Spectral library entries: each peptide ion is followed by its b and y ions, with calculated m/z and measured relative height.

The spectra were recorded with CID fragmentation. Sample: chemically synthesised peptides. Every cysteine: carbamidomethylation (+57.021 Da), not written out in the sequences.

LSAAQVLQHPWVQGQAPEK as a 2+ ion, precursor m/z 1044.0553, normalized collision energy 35
  343.198 | 3 = b4
  373.208 | 152 = y3
  444.245 | 58 = y4
  471.256 | 25 = b5
  523.293 | 6 = b10(2+)
  570.296 | 56 = y10(2+)
  570.325 | 56 = b6
  572.304 | 16 = y5
  616.333 | 2 = b11(2+)
  629.325 | 114 = y6
  638.825 | 24 = y11(2+)
  683.409 | 54 = b7
  702.855 | 3 = y12(2+)
  729.896 | 10 = b13(2+)
  757.384 | 90 = y7
  758.407 | 33 = b14(2+)
  759.397 | 43 = y13(2+)
  808.931 | 56 = y14(2+)
  811.467 | 70 = b8
  856.452 | 87 = y8
  857.955 | 64 = b16(2+)
  872.960 | 20 = y15(2+)
  906.481 | 21 = b17(2+)
  908.479 | 37 = y16(2+)
  943.997 | 114 = y17(2+)
  948.526 | 563 = b9
  987.513 | 37 = y18(2+)
  1045.579 | 3 = b10
  1139.584 | 999 = y10
  1231.658 | 53 = b11
  1276.643 | 464 = y11
  1330.727 | 164 = b12
  1404.702 | 104 = y12
  1458.785 | 124 = b13
  1515.807 | 35 = b14
  1517.786 | 190 = y13
  1616.854 | 48 = y14
  1643.865 | 103 = b15
  1714.902 | 237 = b16
  1744.913 | 7 = y15
  1811.955 | 1 = b17
  1815.950 | 2 = y16
  1940.998 | 2 = b18

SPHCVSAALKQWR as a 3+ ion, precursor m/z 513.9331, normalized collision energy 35
  161.579 | 3 = b3(2+)
  175.119 | 47 = y1
  185.092 | 68 = b2
  241.594 | 6 = b4(2+)
  245.132 | 34 = y3(2+)
  291.129 | 5 = b5(2+)
  309.180 | 30 = y4(2+)
  322.151 | 52 = b3
  334.645 | 15 = b6(2+)
  361.198 | 60 = y2
  365.722 | 64 = y5(2+)
  370.163 | 21 = b7(2+)
  401.240 | 45 = y6(2+)
  436.759 | 65 = y7(2+)
  462.224 | 37 = b9(2+)
  480.275 | 79 = y8(2+)
  482.182 | 106 = b4
  489.257 | 261 = y3
  526.271 | 6 = b10(2+)
  529.809 | 183 = y9(2+)
  581.250 | 16 = b5
  590.301 | 16 = b11(2+)
  609.824 | 999 = y10(2+)
  617.352 | 523 = y4
  668.282 | 73 = b6
  678.354 | 702 = y11(2+)
  683.340 | 53 = b12(2+)
  726.880 | 11 = y12(2+)
  730.436 | 32 = y5
  739.319 | 87 = b7
  801.473 | 22 = y6
  810.356 | 38 = b8
  872.510 | 6 = y7
  923.440 | 64 = b9
  959.542 | 6 = y8
  1051.535 | 3 = b10
  1218.641 | 4 = y10

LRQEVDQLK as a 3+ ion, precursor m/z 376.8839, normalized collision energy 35
  135.600 | 2 = b2(2+)
  147.113 | 19 = y1
  194.631 | 3 = y3(2+)
  199.629 | 10 = b3(2+)
  252.145 | 32 = y4(2+)
  260.197 | 30 = y2
  264.150 | 237 = b4(2+)
  270.192 | 94 = b2
  301.679 | 101 = y5(2+)
  313.685 | 445 = b5(2+)
  371.198 | 464 = b6(2+)
  388.255 | 54 = y3
  398.251 | 44 = b3
  430.230 | 59 = y7(2+)
  435.227 | 25 = b7(2+)
  491.769 | 35 = b8(2+)
  503.282 | 999 = y4
  508.280 | 121 = y8(2+)
  527.294 | 330 = b4
  602.351 | 146 = y5
  626.362 | 28 = b5
  731.393 | 9 = y6
  741.389 | 3 = b6
  869.448 | 5 = b7

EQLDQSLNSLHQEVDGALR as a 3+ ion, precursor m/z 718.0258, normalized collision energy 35
  258.108 | 29 = b2
  266.148 | 3 = y5(2+)
  288.203 | 10 = y2
  315.682 | 5 = y6(2+)
  359.240 | 7 = y3
  371.193 | 12 = b3
  380.203 | 1 = y7(2+)
  416.262 | 104 = y4
  444.233 | 8 = y8(2+)
  486.219 | 17 = b4
  512.762 | 398 = y9(2+)
  531.289 | 139 = y5
  569.304 | 142 = y10(2+)
  612.820 | 470 = y11(2+)
  614.278 | 34 = b5
  630.357 | 96 = y6
  669.842 | 396 = y12(2+)
  697.339 | 11 = b12(2+)
  726.384 | 292 = y13(2+)
  759.400 | 40 = y7
  769.900 | 742 = y14(2+)
  811.394 | 13 = b14(2+)
  814.394 | 12 = b7
  833.929 | 275 = y15(2+)
  868.908 | 31 = b15(2+)
  887.458 | 51 = y8
  891.442 | 999 = y16(2+)
  928.437 | 7 = b8
  932.937 | 1 = b17(2+)
  947.984 | 705 = y17(2+)
  989.479 | 2 = b18(2+)
  1015.469 | 1 = b9
  1024.517 | 24 = y9
  1128.553 | 5 = b10
  1137.601 | 5 = y10
  1224.633 | 6 = y11
  1265.612 | 3 = b11
  1338.676 | 1 = y12
  1451.760 | 1 = y13

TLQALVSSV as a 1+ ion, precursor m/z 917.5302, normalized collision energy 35
  292.150 | 3 = y3
  343.198 | 48 = b3
  391.219 | 6 = y4
  414.235 | 50 = b4
  504.303 | 36 = y5
  527.319 | 270 = b5
  575.340 | 36 = y6
  626.387 | 999 = b6
  703.398 | 79 = y7
  713.419 | 431 = b7
  800.451 | 598 = b8
  816.483 | 2 = y8

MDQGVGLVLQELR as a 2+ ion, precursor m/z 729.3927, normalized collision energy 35
  247.075 | 19 = b2
  288.203 | 69 = y2
  375.133 | 41 = b3
  379.232 | 1 = y6(2+)
  417.246 | 124 = y3
  432.155 | 36 = b4
  435.774 | 2 = y7(2+)
  464.285 | 2 = y8(2+)
  531.223 | 207 = b5
  542.330 | 6 = y10(2+)
  545.304 | 260 = y4
  588.245 | 27 = b6
  606.359 | 168 = y11(2+)
  658.388 | 462 = y5
  701.329 | 397 = b7
  757.457 | 382 = y6
  800.397 | 155 = b8
  870.541 | 129 = y7
  913.481 | 121 = b9
  927.562 | 999 = y8
  1026.631 | 80 = y9
  1041.540 | 71 = b10
  1083.652 | 150 = y10
  1170.582 | 41 = b11
  1211.711 | 9 = y11
  1283.666 | 55 = b12
  1326.738 | 3 = y12